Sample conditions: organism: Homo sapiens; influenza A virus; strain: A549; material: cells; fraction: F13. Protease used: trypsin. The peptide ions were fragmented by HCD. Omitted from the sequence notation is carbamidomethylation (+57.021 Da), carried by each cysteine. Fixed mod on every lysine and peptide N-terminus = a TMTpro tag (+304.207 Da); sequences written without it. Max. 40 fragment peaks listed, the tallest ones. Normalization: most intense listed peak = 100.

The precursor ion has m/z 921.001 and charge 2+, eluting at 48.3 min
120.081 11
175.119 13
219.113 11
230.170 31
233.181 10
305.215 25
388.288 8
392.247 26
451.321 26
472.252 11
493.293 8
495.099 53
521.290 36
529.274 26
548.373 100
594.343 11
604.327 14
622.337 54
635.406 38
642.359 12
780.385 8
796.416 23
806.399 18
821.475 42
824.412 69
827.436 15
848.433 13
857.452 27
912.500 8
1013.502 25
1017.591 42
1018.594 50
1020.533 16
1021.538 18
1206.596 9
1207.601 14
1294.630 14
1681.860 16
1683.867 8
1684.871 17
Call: SETW(+15.99)PVGESPK
Chance of being right: 90%
Modified residues: oxidation on W4 | Formula: C70[13C]14H131N15[15N]4O26 | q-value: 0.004 | Protein match: Polymerase acidic protein (PA, A0A648AXY5) | Residues: 616-626 | Protein's organism: Influenza A | Order not fixed by the main ion series: P5-V6, G7-E8
Peak assignments:
305.215 cleaved tag
392.247 b1
451.321 y1
493.293 a2
521.290 b2
548.373 y2
594.343 a3
604.327 b3-H2O
622.337 b3
635.406 y3
796.416 a4
806.399 b4-H2O
821.475 y5
824.412 b4
1017.591 y7
1018.594 y7 iso1
1020.533 b6
1021.538 b6 iso1
1206.596 b8
1207.601 b8 iso1